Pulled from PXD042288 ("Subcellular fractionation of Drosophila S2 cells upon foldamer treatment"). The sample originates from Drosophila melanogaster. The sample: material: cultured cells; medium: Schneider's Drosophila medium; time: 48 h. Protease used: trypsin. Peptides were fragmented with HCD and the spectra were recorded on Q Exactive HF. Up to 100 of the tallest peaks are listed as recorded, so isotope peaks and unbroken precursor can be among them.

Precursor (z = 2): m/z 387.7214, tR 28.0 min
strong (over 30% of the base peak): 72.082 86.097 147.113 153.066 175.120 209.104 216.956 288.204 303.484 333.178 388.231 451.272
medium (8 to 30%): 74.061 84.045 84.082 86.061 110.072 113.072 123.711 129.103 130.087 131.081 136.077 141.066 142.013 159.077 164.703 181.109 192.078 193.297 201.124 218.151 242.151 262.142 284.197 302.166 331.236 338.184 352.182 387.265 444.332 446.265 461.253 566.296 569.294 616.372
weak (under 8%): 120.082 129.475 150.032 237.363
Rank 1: GTGLIADK
Probability correct: 99%
Chemical formula: C33H59N9O12
Calculated mass: 773.4283 Da
Mass error: -0.1 ppm
Bond coverage: 5 of 7
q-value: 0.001
Organism: Drosophila melanogaster
Measured neutral mass: 773.428 Da
Annotation:
- y1, 147.113
- y2, 262.142
- y3, 333.178
- y4, 446.265
- y6, 616.372
- b2, 159.077
- y1-H2O, 129.103
- y1-NH3, 130.087
- b2-H2O, 141.066
- a2, 131.081
- GLI internal, 284.197
- immonium T, 74.061
- immonium K-NH3, 84.082
- immonium L/I, 86.097